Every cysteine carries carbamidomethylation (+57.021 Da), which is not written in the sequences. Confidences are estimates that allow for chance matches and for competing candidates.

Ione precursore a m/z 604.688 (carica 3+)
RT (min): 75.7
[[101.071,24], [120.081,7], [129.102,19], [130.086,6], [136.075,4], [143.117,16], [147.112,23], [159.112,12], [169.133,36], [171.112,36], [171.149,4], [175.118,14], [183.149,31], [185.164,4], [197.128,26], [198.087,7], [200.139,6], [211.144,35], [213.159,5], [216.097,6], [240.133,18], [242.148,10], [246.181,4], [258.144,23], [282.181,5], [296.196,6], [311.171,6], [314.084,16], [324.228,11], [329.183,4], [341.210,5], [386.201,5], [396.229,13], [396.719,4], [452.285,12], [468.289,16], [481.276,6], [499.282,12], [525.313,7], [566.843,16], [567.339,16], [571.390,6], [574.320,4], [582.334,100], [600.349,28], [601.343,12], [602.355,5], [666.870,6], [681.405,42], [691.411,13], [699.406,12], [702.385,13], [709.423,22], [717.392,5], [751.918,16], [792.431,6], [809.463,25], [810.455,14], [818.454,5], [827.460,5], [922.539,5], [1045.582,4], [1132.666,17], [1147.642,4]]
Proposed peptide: LPVVASVTNLDKESLVK - 99%
Mods: none | Chemical formula: C81H142N20O26 | Bond coverage: 9 of 16 | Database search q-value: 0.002 | Residues whose order the peaks leave open: L1-P2, V7-T8, N9-L10, D11-L15
Labelled peaks: {"211.144": "b2", "183.149": "a2", "147.112": "y1", "129.102": "y1-H2O", "751.918": "y14 2+", "567.339": "b6", "702.385": "y13 2+", "666.870": "y12 2+", "130.086": "y1-NH3", "818.454": "y7", "1045.582": "y9", "246.181": "y2"}

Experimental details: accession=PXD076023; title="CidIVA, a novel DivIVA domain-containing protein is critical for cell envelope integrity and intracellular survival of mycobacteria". Experimental condition: organism: Mycobacterium smegmatis; material: cell lysate immunoprecipitate; treatment: anti-FLAG pull-down; time: 12 h growth. Protein digestion was performed with trypsin. Instrument: orbitrap (fragmentation by HCD).